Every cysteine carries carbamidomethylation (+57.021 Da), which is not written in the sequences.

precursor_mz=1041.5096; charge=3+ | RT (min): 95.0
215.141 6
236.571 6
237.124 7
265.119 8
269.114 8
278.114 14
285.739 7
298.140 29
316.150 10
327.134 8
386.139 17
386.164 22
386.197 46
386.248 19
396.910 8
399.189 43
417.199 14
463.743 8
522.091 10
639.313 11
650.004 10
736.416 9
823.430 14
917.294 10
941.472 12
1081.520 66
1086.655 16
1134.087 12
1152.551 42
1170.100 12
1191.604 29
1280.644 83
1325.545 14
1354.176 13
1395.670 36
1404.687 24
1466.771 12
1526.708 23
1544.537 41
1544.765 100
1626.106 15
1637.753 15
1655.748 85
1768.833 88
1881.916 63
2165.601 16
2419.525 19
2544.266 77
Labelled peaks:
- 1768.833: y15
- 1655.748: y14
- 1280.644: y11
- 1081.520: y9
- 1881.916: y16
- 399.189: b4-H2O
- 1152.551: y10
- 1395.670: y12
- 298.140: b3-H2O
- 1526.708: y13
- 1637.753: y14-H2O
- 823.430: y7
- 417.199: b4
- 278.114: int YN
- 941.472: y16++
- 639.313: y5
- 316.150: b3
- 265.119: int TY
- 327.134: int YY
- 237.124: int TY-CO
Candidate peptides:
1. DSITYYNLATVLLEMDKAEEAITYAER [highly likely]
Modifications: none
Chemical formula: C138H216N32O48S
Calculated monoisotopic mass: 3121.5165 Da
Error: -3.1 ppm
Matched intensity: 53%
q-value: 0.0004
Measured neutral mass: 3121.507 Da

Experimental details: Conditions of this sample: organism: Treponema phagedenis; material: cell pellet. Proteolysis: trypsin. Mass spectrometer used: Q Exactive.